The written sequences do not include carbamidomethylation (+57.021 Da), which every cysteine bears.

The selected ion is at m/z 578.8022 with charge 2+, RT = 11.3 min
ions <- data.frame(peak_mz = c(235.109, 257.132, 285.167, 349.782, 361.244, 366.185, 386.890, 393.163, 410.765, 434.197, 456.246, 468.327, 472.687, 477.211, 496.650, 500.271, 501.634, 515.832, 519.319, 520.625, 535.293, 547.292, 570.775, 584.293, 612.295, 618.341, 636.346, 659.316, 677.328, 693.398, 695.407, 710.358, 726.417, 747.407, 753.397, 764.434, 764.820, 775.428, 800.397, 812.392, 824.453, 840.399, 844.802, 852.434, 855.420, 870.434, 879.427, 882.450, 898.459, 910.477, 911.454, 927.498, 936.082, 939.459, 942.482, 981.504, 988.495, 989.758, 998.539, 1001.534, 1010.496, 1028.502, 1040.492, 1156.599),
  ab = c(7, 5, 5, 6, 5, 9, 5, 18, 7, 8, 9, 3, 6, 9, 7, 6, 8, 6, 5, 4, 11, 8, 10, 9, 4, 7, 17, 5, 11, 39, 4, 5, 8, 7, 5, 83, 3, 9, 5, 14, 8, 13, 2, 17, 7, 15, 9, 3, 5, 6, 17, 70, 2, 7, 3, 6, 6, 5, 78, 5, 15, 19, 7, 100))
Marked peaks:
| m/z | ion |
|---|---|
| 693.398 | y6 |
| 764.434 | y7 |
| 927.498 | y8 |
| 998.539 | y9 |
| 535.293 | y10++ |
| 677.328 | b7 |
| 840.399 | b8 |
| 939.459 | b9 |
| 1010.496 | b10 |
| 747.407 | y7-NH3 |
| 910.477 | y8-NH3 |
| 981.504 | y9-NH3 |
| 659.316 | b7-H2O |
| 812.392 | a8 |
| 1156.599 | prec |
| 285.167 | int AGR |
Peptide call: SAAYAGRYVAK
Chance of being right: 0.99
PTMs: none
Chemical formula: C52H81N15O15
Monoisotopic mass: 1155.6037 Da
Mass error: -11.9 ppm
Matched intensity: 57%
Stretches of unproven order: G6-R7

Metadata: For digestion, trypsin was used. These spectra were measured on timsTOF Pro.